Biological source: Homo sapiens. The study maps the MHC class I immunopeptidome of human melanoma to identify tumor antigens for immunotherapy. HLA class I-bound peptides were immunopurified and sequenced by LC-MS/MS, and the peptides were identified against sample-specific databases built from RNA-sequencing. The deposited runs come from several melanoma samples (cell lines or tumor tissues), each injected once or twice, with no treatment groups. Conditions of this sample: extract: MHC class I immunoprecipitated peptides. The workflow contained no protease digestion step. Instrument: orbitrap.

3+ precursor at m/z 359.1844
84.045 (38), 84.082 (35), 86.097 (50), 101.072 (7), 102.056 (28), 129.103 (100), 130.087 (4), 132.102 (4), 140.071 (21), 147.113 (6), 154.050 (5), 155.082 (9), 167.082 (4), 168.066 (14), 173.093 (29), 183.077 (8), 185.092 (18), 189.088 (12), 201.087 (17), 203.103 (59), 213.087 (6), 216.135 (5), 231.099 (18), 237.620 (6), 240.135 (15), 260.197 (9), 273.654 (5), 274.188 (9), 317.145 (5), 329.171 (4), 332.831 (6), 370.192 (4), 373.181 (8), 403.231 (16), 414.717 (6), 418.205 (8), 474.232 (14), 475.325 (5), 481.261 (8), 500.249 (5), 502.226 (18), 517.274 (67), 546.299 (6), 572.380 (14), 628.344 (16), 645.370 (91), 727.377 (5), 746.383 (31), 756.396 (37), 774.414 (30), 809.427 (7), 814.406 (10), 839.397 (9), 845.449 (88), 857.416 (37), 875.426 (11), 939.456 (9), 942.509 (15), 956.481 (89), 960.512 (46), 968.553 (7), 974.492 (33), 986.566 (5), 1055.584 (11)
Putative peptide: TEAEKNERV
ID confidence: 0.99
Runners-up: none close
Theoretical neutral mass: 1074.5306 Da | Precursor mass error: +0.8 ppm | Backbone bonds with an ion: 7 of 8 | Precursor neutral mass: 1074.531 Da | Stretches of unproven order: R8-V9
Peak identities:
84.045 38 Imm-E-18
84.082 35 Imm-K-17
86.097 50 unassigned
101.072 7 unassigned
102.056 28 Imm-E
129.103 100 unassigned
130.087 4 unassigned
132.102 4 unassigned
140.071 21 unassigned
147.113 6 unassigned
154.050 5 unassigned
155.082 9 unassigned
167.082 4 unassigned
168.066 14 unassigned
173.093 29 internal EA-28
183.077 8 internal EA-18
185.092 18 unassigned
189.088 12 unassigned
201.087 17 internal EA
203.103 59 a2
213.087 6 b2-18
216.135 5 unassigned
231.099 18 b2
237.620 6 unassigned
240.135 15 unassigned
260.197 9 unassigned
273.654 5 unassigned
274.188 9 y2
317.145 5 unassigned
329.171 4 unassigned
332.831 6 unassigned
370.192 4 unassigned
373.181 8 unassigned
403.231 16 y3
414.717 6 y7-17^2
418.205 8 unassigned
474.232 14 unassigned
475.325 5 unassigned
481.261 8 unassigned
500.249 5 y4-17
502.226 18 unassigned
517.274 67 y4
546.299 6 unassigned
572.380 14 unassigned
628.344 16 y5-17
645.370 91 y5
727.377 5 unassigned
746.383 31 unassigned
756.396 37 y6-18
774.414 30 y6
809.427 7 unassigned
814.406 10 unassigned
839.397 9 unassigned
845.449 88 y7
857.416 37 unassigned
875.426 11 unassigned
939.456 9 unassigned
942.509 15 unassigned
956.481 89 y8-18
960.512 46 unassigned
968.553 7 unassigned
974.492 33 y8
986.566 5 unassigned
1055.584 11 unassigned
Likely co-fragmented peptide: SEREPSKKI (3+), giving y1 at 132.102; y2 at 260.197; b3 at 373.181; y4 at 475.325; b4 at 502.226; y5 at 572.380; b7 at 814.406; b8 at 942.509; y8 at 986.566